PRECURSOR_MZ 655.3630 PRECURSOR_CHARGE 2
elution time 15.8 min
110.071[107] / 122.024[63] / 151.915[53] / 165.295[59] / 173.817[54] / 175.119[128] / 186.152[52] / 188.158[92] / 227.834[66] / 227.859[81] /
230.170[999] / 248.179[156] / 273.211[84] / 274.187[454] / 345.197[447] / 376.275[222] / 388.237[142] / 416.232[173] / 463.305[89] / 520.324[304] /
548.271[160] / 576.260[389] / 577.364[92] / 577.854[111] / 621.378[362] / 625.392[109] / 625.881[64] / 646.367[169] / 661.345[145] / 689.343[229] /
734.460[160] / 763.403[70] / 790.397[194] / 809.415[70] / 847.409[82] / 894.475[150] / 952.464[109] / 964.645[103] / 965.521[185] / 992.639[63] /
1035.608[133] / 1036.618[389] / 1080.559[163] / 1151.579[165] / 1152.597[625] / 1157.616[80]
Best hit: (+229.16)-DAC(+57.02)LTGSK(+229.16) [very strong]
Chemical formula: C49[13C]8H98N12[15N]2O18S
Precursor error: +0.1 ppm
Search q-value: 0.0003
Protein match: Follistatin-related protein 1 (FSTL1, Q12841)
Observed mass: 1308.711 Da
Assigned peaks:
110.071[107] ? / 122.024[63] ? / 151.915[53] ? / 165.295[59] ? / 173.817[54] ? / 175.119[128] ? / 186.152[52] ? / 188.158[92] ? / 227.834[66] ? / 227.859[81] ? /
230.170[999] whole tag / 248.179[156] ? / 273.211[84] ? / 274.187[454] ? / 345.197[447] b(1) / 376.275[222] y(1) / 388.237[142] a(2) / 416.232[173] b(2) / 463.305[89] y(2) / 520.324[304] y(3) /
548.271[160] a(3) / 576.260[389] b(3) / 577.364[92] ? / 577.854[111] ? / 621.378[362] y(4) / 625.392[109] ? / 625.881[64] ? / 646.367[169] p-H2O(2+) / 661.345[145] a(4) / 689.343[229] b(4) /
734.460[160] y(5) / 763.403[70] ? / 790.397[194] b(5) / 809.415[70] ? / 847.409[82] b(6) / 894.475[150] y(6) / 952.464[109] ? / 964.645[103] ? / 965.521[185] y(7) / 992.639[63] ? /
1035.608[133] ? / 1036.618[389] ? / 1080.559[163] ? / 1151.579[165] ? / 1152.597[625] ? / 1157.616[80] ?

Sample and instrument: Species sampled: Homo sapiens. Recorded for this sample: material: vitreous humor. The digesting enzyme was trypsin. Spectra were recorded on Orbitrap Exploris 480 using HCD fragmentation.